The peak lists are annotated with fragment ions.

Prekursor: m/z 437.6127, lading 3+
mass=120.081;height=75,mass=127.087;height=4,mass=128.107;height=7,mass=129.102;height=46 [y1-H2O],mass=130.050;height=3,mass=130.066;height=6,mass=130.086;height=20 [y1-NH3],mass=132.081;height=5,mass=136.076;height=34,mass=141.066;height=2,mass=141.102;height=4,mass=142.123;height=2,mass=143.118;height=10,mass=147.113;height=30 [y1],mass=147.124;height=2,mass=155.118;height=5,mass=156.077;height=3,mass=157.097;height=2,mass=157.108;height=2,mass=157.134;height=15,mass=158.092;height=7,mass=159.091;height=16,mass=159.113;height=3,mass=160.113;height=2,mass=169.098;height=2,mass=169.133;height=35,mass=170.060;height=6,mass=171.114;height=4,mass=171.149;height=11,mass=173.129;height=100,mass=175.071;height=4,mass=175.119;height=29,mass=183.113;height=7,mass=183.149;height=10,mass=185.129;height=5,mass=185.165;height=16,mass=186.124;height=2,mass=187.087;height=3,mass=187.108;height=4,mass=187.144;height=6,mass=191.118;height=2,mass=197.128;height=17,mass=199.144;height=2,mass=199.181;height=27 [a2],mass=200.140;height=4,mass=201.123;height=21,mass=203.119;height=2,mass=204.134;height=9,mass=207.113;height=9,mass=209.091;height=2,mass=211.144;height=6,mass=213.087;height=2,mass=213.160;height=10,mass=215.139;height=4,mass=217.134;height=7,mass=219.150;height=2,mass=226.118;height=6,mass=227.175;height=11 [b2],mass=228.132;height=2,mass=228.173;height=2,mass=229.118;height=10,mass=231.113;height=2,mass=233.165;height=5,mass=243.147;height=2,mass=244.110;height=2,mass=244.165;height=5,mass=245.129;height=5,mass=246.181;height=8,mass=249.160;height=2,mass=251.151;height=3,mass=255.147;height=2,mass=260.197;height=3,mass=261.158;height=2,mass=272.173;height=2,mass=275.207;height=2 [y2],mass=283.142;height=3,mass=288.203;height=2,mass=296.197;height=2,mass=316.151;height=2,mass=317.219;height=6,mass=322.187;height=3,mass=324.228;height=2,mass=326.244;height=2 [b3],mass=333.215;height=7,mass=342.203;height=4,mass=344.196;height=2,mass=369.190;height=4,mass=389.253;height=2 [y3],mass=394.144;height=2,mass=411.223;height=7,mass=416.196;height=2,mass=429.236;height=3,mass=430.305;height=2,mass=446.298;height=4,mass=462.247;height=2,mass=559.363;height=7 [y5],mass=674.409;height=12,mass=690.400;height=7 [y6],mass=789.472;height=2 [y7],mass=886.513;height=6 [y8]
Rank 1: ILVVPVMGLNKK, 90%
PTMs: none | Elemental formula: C61H111N15O14S | Mass error: +0.5 ppm | Matched intensity: 19% | Cleavages seen: 9 of 11 | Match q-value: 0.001

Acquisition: Enzyme used for proteolysis: trypsin. The measurements used Q Exactive Plus as the mass spectrometer and HCD for fragmentation.